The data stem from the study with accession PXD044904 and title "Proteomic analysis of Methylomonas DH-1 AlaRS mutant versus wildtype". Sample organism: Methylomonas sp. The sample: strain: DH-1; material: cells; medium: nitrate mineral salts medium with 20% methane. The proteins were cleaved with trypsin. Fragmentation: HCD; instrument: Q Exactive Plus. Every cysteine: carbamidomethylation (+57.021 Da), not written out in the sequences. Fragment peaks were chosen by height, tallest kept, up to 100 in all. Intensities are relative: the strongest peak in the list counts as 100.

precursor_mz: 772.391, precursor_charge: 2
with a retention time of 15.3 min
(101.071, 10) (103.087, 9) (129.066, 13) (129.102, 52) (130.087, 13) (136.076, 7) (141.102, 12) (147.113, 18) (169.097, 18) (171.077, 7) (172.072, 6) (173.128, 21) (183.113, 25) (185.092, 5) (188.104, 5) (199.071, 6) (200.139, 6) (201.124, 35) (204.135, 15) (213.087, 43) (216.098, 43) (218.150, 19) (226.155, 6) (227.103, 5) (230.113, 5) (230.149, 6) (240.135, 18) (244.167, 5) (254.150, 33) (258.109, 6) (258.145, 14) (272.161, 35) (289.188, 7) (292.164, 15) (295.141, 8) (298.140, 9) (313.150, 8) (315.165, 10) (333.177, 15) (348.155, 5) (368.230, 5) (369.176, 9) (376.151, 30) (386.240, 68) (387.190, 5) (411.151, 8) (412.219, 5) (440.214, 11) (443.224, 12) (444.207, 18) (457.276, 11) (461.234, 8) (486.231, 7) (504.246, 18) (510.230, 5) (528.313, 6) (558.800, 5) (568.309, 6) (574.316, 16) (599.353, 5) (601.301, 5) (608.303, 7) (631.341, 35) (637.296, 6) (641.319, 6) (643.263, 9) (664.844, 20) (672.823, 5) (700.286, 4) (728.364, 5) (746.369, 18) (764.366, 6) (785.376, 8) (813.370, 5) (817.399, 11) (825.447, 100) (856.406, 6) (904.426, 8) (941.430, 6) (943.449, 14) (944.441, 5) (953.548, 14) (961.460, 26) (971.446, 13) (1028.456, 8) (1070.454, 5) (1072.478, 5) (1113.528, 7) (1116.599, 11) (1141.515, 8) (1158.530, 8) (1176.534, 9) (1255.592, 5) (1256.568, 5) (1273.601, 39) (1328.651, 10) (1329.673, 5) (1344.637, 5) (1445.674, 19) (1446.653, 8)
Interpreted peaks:
y1 +K 147.113
y2 +A 218.150
y3 +A 289.188
y4 +P 386.240
y5 +A 457.276
y6 +A 528.313
y7 +A 599.353
y9 +PE 825.447
y10 +K 953.548
y11 +Y 1116.599
y11++ 558.800
y13++ +PD 664.844
b2 +TN 216.098
b3 +P 313.150
b11 1158.530
b12 +P 1255.592
y1-H2O 129.102
y1-NH3 130.087
y2-H2O 200.139
y2-NH3 201.124
y3-NH3 272.161
y4-H2O 368.230
b2-NH3 199.071
b3-H2O 295.141
b4-NH3 411.151
b11-NH3 1141.515
a2 188.104
internal AAP 240.135
internal PEA 298.140
internal PEAA 369.176
internal PDY 376.151
internal PEAAA 440.214
internal PDYK 504.246
internal PDYKP 601.301
immonium Y 136.076
Assignment: TNPDYKPEAAAPAAK
Estimated confidence: 0.99
Also possible: nothing close
Formula: C68H106N18O23 | Share of listed intensity explained: 47% | Cleavages seen: 12 of 14 | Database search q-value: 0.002 | Cleavage: one end was not made by the enzyme | Order not fixed by the main ion series: T1-N2, P7-E8